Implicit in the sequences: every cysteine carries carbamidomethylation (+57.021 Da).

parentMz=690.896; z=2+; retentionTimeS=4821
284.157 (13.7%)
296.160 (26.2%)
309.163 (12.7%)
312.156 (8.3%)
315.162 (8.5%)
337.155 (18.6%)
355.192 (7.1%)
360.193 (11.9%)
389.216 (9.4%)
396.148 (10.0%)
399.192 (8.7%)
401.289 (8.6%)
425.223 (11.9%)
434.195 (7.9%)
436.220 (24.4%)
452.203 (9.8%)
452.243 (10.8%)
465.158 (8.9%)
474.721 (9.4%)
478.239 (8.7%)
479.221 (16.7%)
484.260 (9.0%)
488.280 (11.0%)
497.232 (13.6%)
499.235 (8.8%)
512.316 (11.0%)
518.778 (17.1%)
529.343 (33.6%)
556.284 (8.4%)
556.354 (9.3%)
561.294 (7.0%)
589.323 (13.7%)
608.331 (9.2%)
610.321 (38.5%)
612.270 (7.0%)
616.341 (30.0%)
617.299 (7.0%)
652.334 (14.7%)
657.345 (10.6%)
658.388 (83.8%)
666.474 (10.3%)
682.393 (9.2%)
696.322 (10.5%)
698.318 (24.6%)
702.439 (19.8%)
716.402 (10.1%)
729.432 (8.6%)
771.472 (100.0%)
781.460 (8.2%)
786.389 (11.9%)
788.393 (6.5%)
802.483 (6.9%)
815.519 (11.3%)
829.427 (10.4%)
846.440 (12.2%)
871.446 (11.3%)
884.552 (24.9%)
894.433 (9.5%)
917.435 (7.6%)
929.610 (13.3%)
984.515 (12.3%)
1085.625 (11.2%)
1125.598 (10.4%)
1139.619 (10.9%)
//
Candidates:
  [Gln->pyro-Glu]-QALSNLIEGALLR (prob. 0.99)
Chemical formula: C61H105N17O19 | Theoretical neutral mass: 1379.7773 Da | Matched intensity: 39% | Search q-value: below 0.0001 | Order not shown by the fragments: Q1-L3, S4-N5, G9-A10, L11-R13
Peak identities: 771.472 [y7+], 658.388 [y6+], 610.321 [b6+], 529.343 [y5+], 296.160 [b3+], 884.552 [y8+], 479.221 [b5-H2O+], 497.232 [b5+], 1085.625 [y10+], 512.316 [y5-NH3+], 682.393 [parent-NH3++], 401.289 [y3+]

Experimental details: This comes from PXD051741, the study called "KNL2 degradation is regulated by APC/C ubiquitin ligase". Sampled organism(s): Arabidopsis thaliana. Sample conditions: extract: IgG bead affinity purification, in-gel tryptic digest. enzyme=trypsin. Data acquired on maXis.